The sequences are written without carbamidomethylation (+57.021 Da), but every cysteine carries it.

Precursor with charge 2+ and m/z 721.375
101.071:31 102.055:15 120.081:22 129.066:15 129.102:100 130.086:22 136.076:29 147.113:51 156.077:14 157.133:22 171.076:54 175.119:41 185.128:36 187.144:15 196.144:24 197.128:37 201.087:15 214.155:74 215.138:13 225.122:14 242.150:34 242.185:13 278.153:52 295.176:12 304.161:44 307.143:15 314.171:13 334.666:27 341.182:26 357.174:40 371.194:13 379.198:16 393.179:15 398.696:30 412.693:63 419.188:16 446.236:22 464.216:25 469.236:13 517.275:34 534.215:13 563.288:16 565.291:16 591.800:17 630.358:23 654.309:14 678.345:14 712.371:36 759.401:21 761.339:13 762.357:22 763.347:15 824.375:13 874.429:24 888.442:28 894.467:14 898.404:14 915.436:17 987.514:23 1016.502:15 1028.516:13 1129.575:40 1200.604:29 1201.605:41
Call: QIATLH(+15.99)AQVADMK [0.70] or another sequence or form [0.30]
Peaks accounted for: 101.071 a1, 129.102 y1-H2O, 130.086 y1-NH3, 147.113 y1, 214.155 a2, 225.122 b2-NH3, 242.150 b2, 278.153 y2, 295.176 b3-H2O, 393.179 y3, 464.216 y4, 563.288 y5, 565.291 y10++, 591.800 y11-H2O++, 712.371 precursor-H2O++, 898.404 y8-NH3, 915.436 y8, 1028.516 y9, 1129.575 y10, 1200.604 y11, 1201.605 y11 13C

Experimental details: The biological source of the sample is Homo sapiens. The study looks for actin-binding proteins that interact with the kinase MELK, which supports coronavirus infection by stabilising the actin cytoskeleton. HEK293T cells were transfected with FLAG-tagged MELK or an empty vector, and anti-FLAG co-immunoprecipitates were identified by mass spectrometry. Conditions of this sample: strain: HEK293T; material: cell lysate; extract: anti-FLAG immunoprecipitate, 3×FLAG peptide eluate; time: 48 h after transfection. Peptides were produced with trypsin as the protease. MS2 spectra: HCD, acquired on Q Exactive HF.